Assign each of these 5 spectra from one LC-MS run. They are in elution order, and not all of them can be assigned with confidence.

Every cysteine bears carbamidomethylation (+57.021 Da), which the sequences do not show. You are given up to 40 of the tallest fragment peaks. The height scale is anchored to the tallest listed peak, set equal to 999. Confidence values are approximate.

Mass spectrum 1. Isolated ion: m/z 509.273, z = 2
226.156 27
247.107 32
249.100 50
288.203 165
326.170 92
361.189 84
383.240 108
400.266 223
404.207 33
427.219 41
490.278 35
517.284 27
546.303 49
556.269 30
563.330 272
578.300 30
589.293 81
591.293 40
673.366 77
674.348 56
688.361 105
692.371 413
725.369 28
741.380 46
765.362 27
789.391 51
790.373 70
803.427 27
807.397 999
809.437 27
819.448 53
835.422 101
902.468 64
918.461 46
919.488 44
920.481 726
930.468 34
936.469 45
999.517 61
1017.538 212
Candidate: PLDEYPKR
Estimated confidence: 0.99
Modified residues: none | Backbone bonds with an ion: 5 of 7 | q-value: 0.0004 | Observed mass: 1016.531 Da
Peaks accounted for:
int. PK 226.156
b3 326.170
y3-NH3 383.240
y3 400.266
y6 2+ 404.207
y4-NH3 546.303
y4 563.330
y5 692.371
y6-H2O 789.391
y6-NH3 790.373
y6 807.397
y7-H2O 902.468
y7 920.481
p 1017.538

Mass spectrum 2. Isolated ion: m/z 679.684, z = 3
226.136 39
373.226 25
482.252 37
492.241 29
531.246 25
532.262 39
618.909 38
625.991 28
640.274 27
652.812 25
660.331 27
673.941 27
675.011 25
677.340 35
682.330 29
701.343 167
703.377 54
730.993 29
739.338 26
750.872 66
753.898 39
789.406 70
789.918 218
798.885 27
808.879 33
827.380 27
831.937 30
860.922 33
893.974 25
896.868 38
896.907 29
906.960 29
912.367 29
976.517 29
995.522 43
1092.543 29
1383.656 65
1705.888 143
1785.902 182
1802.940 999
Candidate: YAPQATVNRIDNYEVVGK
Estimated confidence: 0.85
Modified residues: none | Backbone bonds with an ion: 5 of 17 | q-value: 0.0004 | Observed mass: 2036.030 Da
Peaks accounted for:
y6-NH3 677.340
y12 2+ 703.377
y13 2+ 753.898
y14 2+ 789.406
y15 1705.888
y16-NH3 1785.902
y16 1802.940

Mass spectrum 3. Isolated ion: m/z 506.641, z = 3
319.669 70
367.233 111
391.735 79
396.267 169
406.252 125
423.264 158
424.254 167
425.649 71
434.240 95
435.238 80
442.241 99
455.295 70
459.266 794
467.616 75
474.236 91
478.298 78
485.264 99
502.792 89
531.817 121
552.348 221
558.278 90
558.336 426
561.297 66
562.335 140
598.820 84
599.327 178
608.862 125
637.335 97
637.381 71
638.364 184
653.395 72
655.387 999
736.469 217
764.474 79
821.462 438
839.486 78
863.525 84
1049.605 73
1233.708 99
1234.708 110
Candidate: VAIKGPLT[-18.0106]TPVGGGIR
Estimated confidence: 0.20
Runners-up: VAIKGPLTT[-18.0106]PVGGGIR 0.20
Too few site-determining ions to place the modification firmly.
Observed mass: 1516.901 Da
Peaks accounted for (first sequence):
b9-H2O 2+ 423.264
y5-NH3 442.241
y5 459.266
y6 558.336
y13-H2O 2+ 608.862
y7-NH3 638.364
y7 655.387
y9-H2O 821.462
y9 839.486
b9 863.525
y11 1049.605
y13 1234.708

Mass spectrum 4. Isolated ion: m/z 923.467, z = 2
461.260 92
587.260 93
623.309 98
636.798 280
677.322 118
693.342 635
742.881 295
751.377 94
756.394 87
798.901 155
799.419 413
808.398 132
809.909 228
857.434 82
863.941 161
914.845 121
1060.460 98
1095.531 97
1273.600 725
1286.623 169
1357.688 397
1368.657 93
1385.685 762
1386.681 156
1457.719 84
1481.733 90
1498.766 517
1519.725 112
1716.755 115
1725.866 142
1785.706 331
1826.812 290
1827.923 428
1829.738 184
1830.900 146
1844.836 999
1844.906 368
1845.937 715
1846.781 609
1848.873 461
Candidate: LVDQSLRCDANIIVET
Estimated confidence: 0.80
Observed mass: 1844.919 Da
Peaks accounted for:
y4 461.260
b11 2+ 636.798
b12 2+ 693.342
b14 2+ 799.419
y14-H2O 2+ 808.398
b15 2+ 863.941
a12 1357.688
b12-NH3 1368.657
b12 1385.685
b12 isotope 1386.681
b13-NH3 1481.733
b13 1498.766
p 1845.937

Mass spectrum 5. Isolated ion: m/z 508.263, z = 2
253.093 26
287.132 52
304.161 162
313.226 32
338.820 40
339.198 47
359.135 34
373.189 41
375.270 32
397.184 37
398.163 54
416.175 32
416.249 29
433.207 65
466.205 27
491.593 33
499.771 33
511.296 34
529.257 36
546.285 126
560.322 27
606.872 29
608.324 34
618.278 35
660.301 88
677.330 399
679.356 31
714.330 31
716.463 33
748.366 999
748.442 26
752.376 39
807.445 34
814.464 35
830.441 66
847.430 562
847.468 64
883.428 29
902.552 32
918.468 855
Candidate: PAVAMLEER
Estimated confidence: 0.99
Modified residues: none | Backbone bonds with an ion: 7 of 8 | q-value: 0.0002 | Observed mass: 1014.511 Da
Peaks accounted for:
y2-NH3 287.132
y2 304.161
b4 339.198
int. AVAM 373.189
y3-NH3 416.175
y3 433.207
y4-NH3 529.257
y4 546.285
y5-NH3 660.301
y5 677.330
y6 748.366
y7 847.430
y8 918.468

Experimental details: Species in the dataset: Saccharomyces cerevisiae and Escherichia coli str. K-12 substr. W3110. Peptides were generated by digestion with trypsin. Recorded on Bruker Daltonics timsTOF series.